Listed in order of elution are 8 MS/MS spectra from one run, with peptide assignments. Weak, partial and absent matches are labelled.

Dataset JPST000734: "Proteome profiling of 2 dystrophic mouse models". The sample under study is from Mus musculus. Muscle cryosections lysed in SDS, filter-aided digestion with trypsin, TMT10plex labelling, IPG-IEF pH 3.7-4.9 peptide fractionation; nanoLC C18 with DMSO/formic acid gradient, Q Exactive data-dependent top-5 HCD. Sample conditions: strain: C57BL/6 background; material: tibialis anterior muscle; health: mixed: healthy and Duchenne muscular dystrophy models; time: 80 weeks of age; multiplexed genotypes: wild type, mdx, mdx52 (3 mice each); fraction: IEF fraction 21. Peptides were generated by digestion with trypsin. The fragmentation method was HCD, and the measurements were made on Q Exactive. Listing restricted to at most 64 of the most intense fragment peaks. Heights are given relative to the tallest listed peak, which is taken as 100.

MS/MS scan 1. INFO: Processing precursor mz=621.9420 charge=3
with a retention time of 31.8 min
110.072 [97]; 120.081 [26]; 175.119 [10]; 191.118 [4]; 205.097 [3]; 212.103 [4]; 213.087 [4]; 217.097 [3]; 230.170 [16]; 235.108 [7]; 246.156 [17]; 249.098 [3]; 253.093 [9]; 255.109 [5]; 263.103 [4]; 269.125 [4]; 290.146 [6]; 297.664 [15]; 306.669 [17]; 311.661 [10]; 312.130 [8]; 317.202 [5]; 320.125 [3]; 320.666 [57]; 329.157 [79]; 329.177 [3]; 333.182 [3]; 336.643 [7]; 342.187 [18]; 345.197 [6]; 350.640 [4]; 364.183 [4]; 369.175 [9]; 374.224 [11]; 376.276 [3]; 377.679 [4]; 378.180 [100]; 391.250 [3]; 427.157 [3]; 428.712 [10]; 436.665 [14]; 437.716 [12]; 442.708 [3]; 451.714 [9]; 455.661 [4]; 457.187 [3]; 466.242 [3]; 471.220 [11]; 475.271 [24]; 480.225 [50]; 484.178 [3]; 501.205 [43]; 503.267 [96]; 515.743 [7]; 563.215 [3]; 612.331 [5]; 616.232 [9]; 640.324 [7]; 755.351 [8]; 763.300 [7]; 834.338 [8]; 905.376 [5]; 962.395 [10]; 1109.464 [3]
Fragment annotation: y1 at 175.119; y3 at 329.157; y5 at 501.205; y6 at 616.232; y7 at 763.300; y8 at 834.338; y9 at 905.376; y10 at 962.395; y11 at 1109.464; b1 at 317.202; b2 at 374.224; b3 at 503.267; b4 at 640.324; b4++ at 320.666; b5 at 755.351; b5++ at 378.180; b6++ at 451.714; b7++ at 480.225; b8++ at 515.743; y2-NH3 at 255.109; y3-NH3 at 312.130; y4-NH3 at 427.157; y5-NH3 at 484.178; b4-H2O++ at 311.661; b5-H2O++ at 369.175; b6-H2O++ at 442.708; b7-H2O++ at 471.220; a3 at 475.271; a4 at 612.331; internal FG at 205.097; internal DF-CO at 235.108; internal HD at 253.093; internal DF at 263.103; internal DFG at 320.125; H immonium at 110.072; F immonium at 120.081; cleaved tag at 230.170
Top hit: (+229.16)-SGEHDFGAAFDGDGD(-18.01)R
Assignment confidence: probable

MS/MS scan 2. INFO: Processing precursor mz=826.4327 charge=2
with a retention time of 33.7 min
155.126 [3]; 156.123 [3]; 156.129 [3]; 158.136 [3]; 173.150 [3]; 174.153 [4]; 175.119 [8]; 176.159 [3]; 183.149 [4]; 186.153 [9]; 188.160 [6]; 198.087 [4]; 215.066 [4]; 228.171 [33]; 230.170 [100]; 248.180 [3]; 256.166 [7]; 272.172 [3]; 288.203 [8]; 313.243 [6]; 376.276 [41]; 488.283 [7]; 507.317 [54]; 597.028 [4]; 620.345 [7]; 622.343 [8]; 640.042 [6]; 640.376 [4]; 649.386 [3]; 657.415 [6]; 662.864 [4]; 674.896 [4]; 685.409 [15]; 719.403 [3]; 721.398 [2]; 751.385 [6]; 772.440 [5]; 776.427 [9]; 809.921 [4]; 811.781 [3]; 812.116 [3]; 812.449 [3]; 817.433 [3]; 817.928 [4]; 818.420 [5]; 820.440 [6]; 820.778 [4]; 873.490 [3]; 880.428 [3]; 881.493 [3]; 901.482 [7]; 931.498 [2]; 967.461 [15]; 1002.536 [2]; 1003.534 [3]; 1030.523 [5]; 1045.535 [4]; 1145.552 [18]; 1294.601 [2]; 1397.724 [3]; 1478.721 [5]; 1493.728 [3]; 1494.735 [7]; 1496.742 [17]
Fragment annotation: y1 at 376.276; y2 at 507.317; y3 at 622.343; y4 at 751.385; y5 at 880.428; y6 at 967.461; b3 at 685.409; b4 at 772.440; b5 at 901.482; b6 at 1030.523; b7 at 1145.552; a3 at 657.415; a5 at 873.490; a6 at 1002.536; precursor-H2O++ at 817.433; precursor-NH3++ at 817.928; cleaved tag at 230.170; a6 13C at 1003.534
Top hit: (+229.16)-NLK(+100.02)SEEDMK(+229.16)
Assignment confidence: probable

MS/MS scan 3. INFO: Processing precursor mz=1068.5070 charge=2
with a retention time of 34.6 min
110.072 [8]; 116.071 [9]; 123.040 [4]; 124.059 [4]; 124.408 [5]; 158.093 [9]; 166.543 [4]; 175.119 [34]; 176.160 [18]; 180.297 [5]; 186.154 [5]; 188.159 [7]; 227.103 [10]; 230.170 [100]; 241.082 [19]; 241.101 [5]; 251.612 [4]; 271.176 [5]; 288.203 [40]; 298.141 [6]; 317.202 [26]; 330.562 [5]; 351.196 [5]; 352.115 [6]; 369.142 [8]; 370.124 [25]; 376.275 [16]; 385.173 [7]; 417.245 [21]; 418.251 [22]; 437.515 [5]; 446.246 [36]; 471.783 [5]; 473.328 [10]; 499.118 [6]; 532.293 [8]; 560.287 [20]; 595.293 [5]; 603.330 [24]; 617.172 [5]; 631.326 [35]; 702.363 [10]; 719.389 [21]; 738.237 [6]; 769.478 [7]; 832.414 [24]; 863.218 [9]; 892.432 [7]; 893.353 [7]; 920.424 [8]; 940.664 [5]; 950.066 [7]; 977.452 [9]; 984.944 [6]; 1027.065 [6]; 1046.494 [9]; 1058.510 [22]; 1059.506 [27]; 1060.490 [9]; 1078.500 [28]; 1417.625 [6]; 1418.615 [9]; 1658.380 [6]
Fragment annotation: y1 at 175.119; y2 at 288.203; y3 at 417.245; y7 at 832.414; y9 at 1058.510; b1 at 317.202; b2 at 446.246; b4 at 560.287; b5 at 631.326; b6 at 702.363; b7 at 920.424; b8 at 977.452; b9 at 1078.500; y1-NH3 at 158.093; y2-NH3 at 271.176; y12-NH3 at 1417.625; b9-H2O at 1060.490; a2 at 418.251; a4 at 532.293; a5 at 603.330; a7 at 892.432; precursor-H2O++ at 1059.506; internal PE at 227.103; internal PEA at 298.141; internal GTPE at 385.173; cleaved tag at 230.170
Top hit: (+229.16)-SEGGAAW(+31.99)GTPEASQEELR
Assignment confidence: probable

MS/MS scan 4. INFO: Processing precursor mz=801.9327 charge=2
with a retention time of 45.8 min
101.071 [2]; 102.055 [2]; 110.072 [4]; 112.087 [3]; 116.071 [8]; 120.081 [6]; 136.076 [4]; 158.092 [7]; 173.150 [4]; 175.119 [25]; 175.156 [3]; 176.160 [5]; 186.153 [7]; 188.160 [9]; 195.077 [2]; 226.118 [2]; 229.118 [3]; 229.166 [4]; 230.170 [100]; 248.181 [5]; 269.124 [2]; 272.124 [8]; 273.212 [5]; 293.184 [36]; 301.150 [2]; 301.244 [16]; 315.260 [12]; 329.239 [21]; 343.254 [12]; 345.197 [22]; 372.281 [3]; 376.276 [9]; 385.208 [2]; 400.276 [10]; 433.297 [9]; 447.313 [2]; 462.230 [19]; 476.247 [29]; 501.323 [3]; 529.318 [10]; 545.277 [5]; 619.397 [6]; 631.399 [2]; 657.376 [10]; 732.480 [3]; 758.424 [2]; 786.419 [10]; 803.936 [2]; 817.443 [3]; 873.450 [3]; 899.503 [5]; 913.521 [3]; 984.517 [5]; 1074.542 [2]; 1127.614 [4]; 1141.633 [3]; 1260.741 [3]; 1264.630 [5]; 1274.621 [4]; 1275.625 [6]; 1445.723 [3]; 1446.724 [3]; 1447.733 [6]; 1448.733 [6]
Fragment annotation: y1 at 175.119; y4 at 476.247; y7 at 817.443; y9 at 1074.542; y11 at 1274.621; b1 at 329.239; b2 at 400.276; b3 at 529.318; b4 at 657.376; b5 at 786.419; b6 at 899.503; b8 at 1127.614; y1-NH3 at 158.092; y2-NH3 at 301.150; a1 at 301.244; a2 at 372.281; a3 at 501.323; a5 at 758.424; Q immonium at 101.071; E immonium at 102.055; R-NH3 immonium at 112.087; cleaved tag at 230.170; y11 13C at 1275.625
Top hit: (+229.16)-VAEQELLDASE(+14.02)R
Assignment confidence: probable

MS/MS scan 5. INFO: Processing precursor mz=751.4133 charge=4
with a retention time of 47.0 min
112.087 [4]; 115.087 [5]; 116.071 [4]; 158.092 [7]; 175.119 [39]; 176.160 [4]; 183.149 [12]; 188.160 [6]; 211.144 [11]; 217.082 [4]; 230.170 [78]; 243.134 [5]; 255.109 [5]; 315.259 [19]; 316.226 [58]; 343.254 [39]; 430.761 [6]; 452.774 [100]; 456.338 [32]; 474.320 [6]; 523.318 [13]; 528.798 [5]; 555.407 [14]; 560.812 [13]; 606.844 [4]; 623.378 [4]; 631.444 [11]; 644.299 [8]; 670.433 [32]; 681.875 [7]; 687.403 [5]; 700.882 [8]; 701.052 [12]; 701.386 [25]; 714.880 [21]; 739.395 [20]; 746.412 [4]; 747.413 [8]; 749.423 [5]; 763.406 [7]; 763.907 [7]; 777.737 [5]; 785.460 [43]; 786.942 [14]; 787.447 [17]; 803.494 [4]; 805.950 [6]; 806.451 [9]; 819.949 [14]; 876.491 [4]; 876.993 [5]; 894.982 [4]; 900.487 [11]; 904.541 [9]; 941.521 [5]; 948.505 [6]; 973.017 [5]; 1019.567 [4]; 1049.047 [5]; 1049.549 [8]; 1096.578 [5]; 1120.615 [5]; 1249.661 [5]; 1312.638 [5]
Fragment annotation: y1 at 175.119; y3 at 631.444; y3++ at 316.226; y5 at 803.494; y6 at 904.541; y6++ at 452.774; y7 at 1019.567; y8 at 1120.615; y8++ at 560.812; y9 at 1249.661; y10++ at 681.875; y12++ at 786.942; y14++ at 894.982; y16++ at 973.017; y17+++ at 701.052; y18+++ at 739.395; y19+++ at 777.737; b1 at 343.254; b2 at 456.338; b3 at 555.407; b4 at 670.433; b5 at 785.460; b6 at 900.487; b7++ at 528.798; b9++ at 606.844; b11++ at 714.880; b12++ at 763.406; b13++ at 819.949; b14++ at 876.491; b17++ at 1049.047; y1-NH3 at 158.092; b8-NH3 at 1096.578; a1 at 315.259; precursor-H2O++++ at 746.412; internal PL-CO at 183.149; internal PL at 211.144; internal SE at 217.082; internal LE at 243.134; R-NH3 immonium at 112.087; cleaved tag at 230.170; y17+++ 13C at 701.386; b12++ 13C at 763.907; y12++ 13C at 787.447; b14++ 13C at 876.993; b17++ 13C at 1049.549
Top hit: (+229.16)-LLVDDDRGVSEPLLETDTGDK(+229.16)VR as its M+2 isotope
Assignment confidence: secure

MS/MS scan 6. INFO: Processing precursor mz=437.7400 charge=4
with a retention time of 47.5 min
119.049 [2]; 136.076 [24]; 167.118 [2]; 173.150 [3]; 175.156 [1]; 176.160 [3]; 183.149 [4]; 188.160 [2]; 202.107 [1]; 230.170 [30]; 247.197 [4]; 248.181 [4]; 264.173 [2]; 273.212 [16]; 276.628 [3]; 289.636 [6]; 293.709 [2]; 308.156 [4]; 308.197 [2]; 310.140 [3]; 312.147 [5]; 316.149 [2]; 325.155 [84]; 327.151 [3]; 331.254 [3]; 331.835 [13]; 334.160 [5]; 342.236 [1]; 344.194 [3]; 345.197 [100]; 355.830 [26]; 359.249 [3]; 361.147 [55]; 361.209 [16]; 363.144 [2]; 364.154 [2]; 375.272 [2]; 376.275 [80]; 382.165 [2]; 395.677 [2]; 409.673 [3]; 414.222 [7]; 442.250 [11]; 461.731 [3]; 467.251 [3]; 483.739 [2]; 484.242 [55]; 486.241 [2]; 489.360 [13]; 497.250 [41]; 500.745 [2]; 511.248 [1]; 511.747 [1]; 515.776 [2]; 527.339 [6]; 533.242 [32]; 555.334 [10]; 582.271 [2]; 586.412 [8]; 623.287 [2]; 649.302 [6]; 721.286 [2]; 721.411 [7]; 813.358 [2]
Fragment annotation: y1 at 376.275; y2 at 489.360; y3 at 586.412; y3++ at 293.709; y4++ at 342.236; y6++ at 467.251; y7++ at 515.776; b1 at 345.197; b2 at 442.250; b3 at 555.334; y1-NH3 at 359.249; a3 at 527.339; internal PPI at 308.197; internal PIYPPD(+37.95) at 721.286; Y immonium at 136.076; cleaved tag at 230.170
Top hit: (+229.16)-DPIYPPDPPIK(+229.16) and a calcium ion in place of two protons (+37.947 Da), position not fixed by the fragments
Assignment confidence: probable

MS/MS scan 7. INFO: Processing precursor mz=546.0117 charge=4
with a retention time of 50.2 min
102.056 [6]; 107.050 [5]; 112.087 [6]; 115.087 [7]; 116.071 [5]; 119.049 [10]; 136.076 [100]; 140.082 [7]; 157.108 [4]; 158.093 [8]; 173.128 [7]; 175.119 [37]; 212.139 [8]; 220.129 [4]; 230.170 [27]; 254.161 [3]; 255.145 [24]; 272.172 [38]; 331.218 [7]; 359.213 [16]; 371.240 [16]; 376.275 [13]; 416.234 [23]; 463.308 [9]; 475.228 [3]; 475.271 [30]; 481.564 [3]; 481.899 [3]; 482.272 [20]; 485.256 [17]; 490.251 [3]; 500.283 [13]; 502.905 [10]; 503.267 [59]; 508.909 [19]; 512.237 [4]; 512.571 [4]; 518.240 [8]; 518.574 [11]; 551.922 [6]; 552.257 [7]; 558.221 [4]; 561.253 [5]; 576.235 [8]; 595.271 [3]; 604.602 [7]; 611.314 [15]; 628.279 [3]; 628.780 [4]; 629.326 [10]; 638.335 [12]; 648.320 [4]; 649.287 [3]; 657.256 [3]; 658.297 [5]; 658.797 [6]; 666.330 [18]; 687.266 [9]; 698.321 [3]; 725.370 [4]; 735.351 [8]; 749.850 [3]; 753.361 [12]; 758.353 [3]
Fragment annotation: y1 at 175.119; y2 at 272.172; y3 at 371.240; y4 at 500.283; y5 at 629.326; y11++ at 658.297; y13++ at 758.353; b1 at 359.213; b2 at 416.234; b3 at 503.267; b4 at 666.330; b5 at 753.361; y1-H2O at 157.108; y1-NH3 at 158.093; y2-H2O at 254.161; y2-NH3 at 255.145; y4-H2O at 482.272; y5-H2O at 611.314; y11-H2O++ at 649.287; b3-H2O at 485.256; b4-H2O at 648.320; b5-H2O at 735.351; a1 at 331.218; a3 at 475.271; a4 at 638.335; a5 at 725.370; E immonium at 102.056; R-NH3 immonium at 112.087; Y immonium at 136.076; cleaved tag at 230.170; y11++ 13C at 658.797
Top hit: (+229.16)-EGSYSISVLYGEEEVPR and a calcium ion in place of two protons (+37.947 Da), position not fixed by the fragments
Assignment confidence: probable

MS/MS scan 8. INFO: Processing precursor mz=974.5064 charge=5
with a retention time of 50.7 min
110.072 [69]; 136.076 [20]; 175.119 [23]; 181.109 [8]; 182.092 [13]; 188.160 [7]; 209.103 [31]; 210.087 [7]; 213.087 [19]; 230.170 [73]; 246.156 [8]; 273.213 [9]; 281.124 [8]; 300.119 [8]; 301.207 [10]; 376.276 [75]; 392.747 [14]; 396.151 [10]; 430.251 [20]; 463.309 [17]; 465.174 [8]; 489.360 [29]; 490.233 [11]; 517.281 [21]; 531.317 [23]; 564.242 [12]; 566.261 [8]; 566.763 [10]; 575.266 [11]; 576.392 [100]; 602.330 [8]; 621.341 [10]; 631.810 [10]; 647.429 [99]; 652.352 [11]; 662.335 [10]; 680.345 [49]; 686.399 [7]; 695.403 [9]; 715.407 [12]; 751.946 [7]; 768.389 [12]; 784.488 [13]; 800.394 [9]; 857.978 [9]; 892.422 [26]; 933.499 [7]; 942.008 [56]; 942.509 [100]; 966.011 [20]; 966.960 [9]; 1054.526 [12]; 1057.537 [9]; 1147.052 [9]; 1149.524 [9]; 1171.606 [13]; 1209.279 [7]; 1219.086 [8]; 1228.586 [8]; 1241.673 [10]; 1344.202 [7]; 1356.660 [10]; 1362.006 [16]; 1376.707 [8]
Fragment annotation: y1 at 376.276; y2 at 489.360; y3 at 576.392; y4 at 647.429; y5 at 784.488; y5++ at 392.747; y10 at 1241.673; y10++ at 621.341; b1 at 301.207; b2 at 430.251; b3 at 517.281; b4 at 680.345; b6 at 892.422; b19++ at 1147.052; b21++ at 1219.086; b29+++ at 1209.279; b4-H2O at 662.335; b9-H2O at 1149.524; a1 at 273.213; a4 at 652.352; internal AH-CO at 181.109; internal AH at 209.103; internal PD at 213.087; internal PDS at 300.119; H immonium at 110.072; Y immonium at 136.076; cleaved tag at 230.170
Top hit: (+229.16)-AESYPDSSTLVIDVAERDDSGVYNINLK(+229.16)N(+0.98)EAGEAHASIK(+229.16) as its M+2 isotope
Assignment confidence: uncertain
Runners-up: (+229.16)-AESYPDSSTLVIDVAERDDSGVYNIN(+0.98)LK(+229.16)NEAGEAHASIK(+229.16) as its M+2 isotope, outside chance; (+229.16)-AESYPDSSTLVIDVAERDDSGVYN(+0.98)INLK(+229.16)NEAGEAHASIK(+229.16) as its M+2 isotope, outside chance; (+229.16)-AESYPDSSTLVIDVAERDDSGVYNINLK(+229.16)NEAGEAHASIK(+229.16) as its M+3 isotope, outside chance
The 1 Da shift has two readings: isotope or deamidation.